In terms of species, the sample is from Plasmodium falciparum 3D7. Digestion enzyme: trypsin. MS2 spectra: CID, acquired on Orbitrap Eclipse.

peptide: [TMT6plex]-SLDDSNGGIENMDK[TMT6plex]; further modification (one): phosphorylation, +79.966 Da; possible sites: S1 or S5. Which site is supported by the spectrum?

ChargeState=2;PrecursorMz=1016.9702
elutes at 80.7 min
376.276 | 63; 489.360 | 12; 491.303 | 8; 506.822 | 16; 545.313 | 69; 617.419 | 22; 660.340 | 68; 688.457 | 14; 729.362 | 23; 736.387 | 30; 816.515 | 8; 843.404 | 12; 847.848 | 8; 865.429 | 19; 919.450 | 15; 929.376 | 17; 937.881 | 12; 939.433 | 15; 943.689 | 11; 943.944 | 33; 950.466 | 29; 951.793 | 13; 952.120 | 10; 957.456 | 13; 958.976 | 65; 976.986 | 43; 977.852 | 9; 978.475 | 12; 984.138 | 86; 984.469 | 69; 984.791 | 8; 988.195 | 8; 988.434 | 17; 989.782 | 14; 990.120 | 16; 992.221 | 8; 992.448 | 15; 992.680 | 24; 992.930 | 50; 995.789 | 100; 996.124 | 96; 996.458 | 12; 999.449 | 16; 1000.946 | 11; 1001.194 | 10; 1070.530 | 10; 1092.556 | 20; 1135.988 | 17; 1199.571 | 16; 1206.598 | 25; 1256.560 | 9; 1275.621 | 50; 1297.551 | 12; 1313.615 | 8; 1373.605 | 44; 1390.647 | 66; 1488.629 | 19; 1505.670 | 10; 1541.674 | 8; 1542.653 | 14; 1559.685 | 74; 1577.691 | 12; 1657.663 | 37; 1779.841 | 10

Fits S5, not S1: b3 at 545.313, b4 at 660.340 and y10 at 1373.605. With the modification at S5, the peptide reads [TMT6plex]-SLDDS[Phospho]NGGIENMDK[TMT6plex].

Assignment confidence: 0.99
Fragment assignments:
* 376.276 = y1
* 491.303 = y2
* 736.387 = y4
* 865.429 = y5
* 1092.556 = y8
* 1206.598 = y9
* 1373.605 = y10
* 1488.629 = y11
* 545.313 = b3
* 660.340 = b4
* 1297.551 = b10
* 1657.663 = b13
* 1275.621 = y10-98
* 1390.647 = y11-98
* 1505.670 = y12-98
* 729.362 = b5-98
* 843.404 = b6-98
* 957.456 = b8-98
* 1070.530 = b9-98
* 1199.571 = b10-98
* 1313.615 = b11-98
* 1559.685 = b13-98